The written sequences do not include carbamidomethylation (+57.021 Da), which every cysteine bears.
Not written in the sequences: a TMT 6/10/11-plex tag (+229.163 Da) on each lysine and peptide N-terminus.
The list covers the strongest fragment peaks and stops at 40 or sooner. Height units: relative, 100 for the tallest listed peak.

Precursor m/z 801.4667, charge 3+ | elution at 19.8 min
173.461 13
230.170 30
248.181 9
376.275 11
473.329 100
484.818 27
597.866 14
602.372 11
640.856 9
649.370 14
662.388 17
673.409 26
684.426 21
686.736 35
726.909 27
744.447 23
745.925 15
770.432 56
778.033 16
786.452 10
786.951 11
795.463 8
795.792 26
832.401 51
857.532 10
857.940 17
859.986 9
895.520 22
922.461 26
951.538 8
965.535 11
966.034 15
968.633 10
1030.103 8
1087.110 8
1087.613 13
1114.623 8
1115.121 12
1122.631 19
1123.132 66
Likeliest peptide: DKEFYRPIPNPNPK
Confidence: 0.90
Precursor mass error: +2.3 ppm
Intensity explained: 41%
Cleavages seen: 7 of 13
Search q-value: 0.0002
Taxon: Homo sapiens
Precursor neutral mass: 2401.378 Da
Order taken from the database: K2-E3, F4-R6, P7-I8, P9-N10, P11-N12
Ion assignments: 376.275 y1 +K | 473.329 y2 +P | 684.426 y4 +PN | 895.520 y6 +PN | 786.452 y11^2+ | 686.736 y13^3+ +KE | 649.370 b6^2+ | 859.986 b10^2+ | 965.535 b12^2+ +PN | 640.856 b6-17^2+ | 745.925 b8-17^2+ | 795.463 precursor-18^3+ | 795.792 precursor-17^3+ | 230.170 whole tag | 786.951 y11^2+ isotope | 966.034 b12^2+ isotope

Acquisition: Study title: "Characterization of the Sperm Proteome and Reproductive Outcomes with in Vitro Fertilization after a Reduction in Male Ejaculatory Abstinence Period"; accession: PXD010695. The biological material was derived from Homo sapiens. Sperm proteins digested with trypsin; label-free LC-MS/MS proteomics and analysis of lysine modifications (trimethyl, butyryl, propionyl, malonyl). Recorded for this sample: material: sperm from semen; clinical group: normal. Proteins were cut into peptides with trypsin. Instrument = Orbitrap Fusion; fragmentation = HCD.